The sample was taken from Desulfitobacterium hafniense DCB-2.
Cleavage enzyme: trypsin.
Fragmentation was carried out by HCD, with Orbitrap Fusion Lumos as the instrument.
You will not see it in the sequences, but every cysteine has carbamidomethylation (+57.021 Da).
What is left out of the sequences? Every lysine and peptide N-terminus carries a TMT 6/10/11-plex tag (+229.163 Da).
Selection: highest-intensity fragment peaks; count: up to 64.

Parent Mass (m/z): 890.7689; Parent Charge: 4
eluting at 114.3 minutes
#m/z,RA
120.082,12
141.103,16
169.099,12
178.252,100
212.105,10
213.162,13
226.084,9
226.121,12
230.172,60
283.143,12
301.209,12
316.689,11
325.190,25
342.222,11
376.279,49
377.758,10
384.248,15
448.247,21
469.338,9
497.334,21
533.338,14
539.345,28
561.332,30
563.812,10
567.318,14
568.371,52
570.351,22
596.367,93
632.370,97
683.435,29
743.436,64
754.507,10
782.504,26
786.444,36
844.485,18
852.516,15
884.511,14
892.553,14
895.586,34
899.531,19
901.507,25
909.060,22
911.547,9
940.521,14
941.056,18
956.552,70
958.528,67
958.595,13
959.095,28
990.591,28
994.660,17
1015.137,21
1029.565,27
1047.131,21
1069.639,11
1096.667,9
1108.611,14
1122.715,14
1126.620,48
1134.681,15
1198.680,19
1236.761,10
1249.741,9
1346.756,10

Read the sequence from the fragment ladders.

Given a precursor m/z of 890.7689 and a charge of 4+, the neutral mass equals 3559.046 Da.

Series: y; read from: C-terminus; start: water plus a proton (19.018):
y1 376.279: +357.261 = K(+229.16)
y2 539.345: +163.066 = Y
y3 596.367: +57.022 = G
y4 743.436: +147.069 = F
y5 844.485: +101.049 = T
y6 901.507: +57.022 = G
y7 958.528: +57.021 = G
y8 1029.565: +71.037 = A
y9 1126.620: +97.055 = P
From the last y ion up to MH+: 2433.43 = a gap (residues unknown)

b ions in order from the N-terminus, measured from a proton (1.007):
b1 301.209: +300.202 = A with the terminal +229.16
b2 448.247: +147.038 = M(+15.99)
b3 561.332: +113.085 = L/I
b4 632.370: +71.038 = A
b6 786.444: +154.074 = perhaps G + P (order unknown)
b7 899.531: +113.087 = L/I
b8 956.552: +57.021 = G
b9 1069.639: +113.087 = L/I
b10 1198.680: +129.041 = E

Between the cleavages of b 1198.680 and y 1126.620, by the precursor mass: 1235.76 = a gap (residues unknown)

Combined: AM(+15.99)LA{154.074}LGLE{1235.76}PAGGTFGYK. These steps give only the mass of each gap. L = Leu or Ile.

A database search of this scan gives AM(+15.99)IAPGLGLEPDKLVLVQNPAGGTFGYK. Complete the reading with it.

154.074 = PG (calculated 154.074)
1235.76 = PDK(+229.16)LVLVQN (calculated 1235.744)
Peptide mass: 3559.009 Da (calculated).

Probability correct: 0.99
Peak labels: 120.082 immonium F | 141.103 internal AP-CO | 169.099 internal AP | 212.105 internal NP | 213.162 internal LV | 226.121 internal APG | 230.172 whole tag | 283.143 internal NPA | 301.209 b1 | 325.190 internal PGLG | 376.279 y1 | 384.248 b2-CH4SO | 448.247 b2 | 497.334 b3-CH4SO | 533.338 a3 | 539.345 y2 | 561.332 b3 | 563.812 y9++ | 567.318 internal PGLGLE | 568.371 b4-CH4SO | 570.351 internal PDK | 596.367 y3 | 632.370 b4 | 683.435 internal PDKL | 743.436 y4 | 782.504 internal PDKLV | 786.444 b6 | 844.485 y5 | 884.511 b13++ | 892.553 b8-CH4SO | 895.586 internal PDKLVL | 899.531 b7 | 901.507 y6 | 940.521 y7-H2O | 941.056 b14++ | 956.552 b8 | 958.528 y7 | 990.591 b15++ | 1029.565 y8 | 1047.131 b16++ | 1069.639 b9 | 1096.667 b17++ | 1108.611 y9-H2O | 1126.620 y9 | 1134.681 b10-CH4SO | 1198.680 b10 | 1346.756 b12-CH4SO